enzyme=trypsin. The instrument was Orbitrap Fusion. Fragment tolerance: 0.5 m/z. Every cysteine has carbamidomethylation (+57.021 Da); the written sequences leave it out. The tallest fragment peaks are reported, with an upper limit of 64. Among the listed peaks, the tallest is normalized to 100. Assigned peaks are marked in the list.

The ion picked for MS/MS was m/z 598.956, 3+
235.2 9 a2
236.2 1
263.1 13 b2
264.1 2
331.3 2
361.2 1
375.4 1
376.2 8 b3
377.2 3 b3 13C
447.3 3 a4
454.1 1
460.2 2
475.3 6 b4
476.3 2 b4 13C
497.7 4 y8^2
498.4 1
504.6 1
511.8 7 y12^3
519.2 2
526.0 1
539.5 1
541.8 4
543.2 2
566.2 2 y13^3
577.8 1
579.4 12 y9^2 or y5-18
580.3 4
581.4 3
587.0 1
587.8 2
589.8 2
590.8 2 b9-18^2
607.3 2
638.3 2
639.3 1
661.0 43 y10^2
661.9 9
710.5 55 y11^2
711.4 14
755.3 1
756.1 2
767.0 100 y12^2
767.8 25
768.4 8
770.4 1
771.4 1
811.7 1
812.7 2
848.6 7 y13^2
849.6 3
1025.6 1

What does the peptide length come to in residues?
Residues: 14.

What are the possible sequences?
VYIVYYSM[Oxidation]YGHVER (prob. 0.99)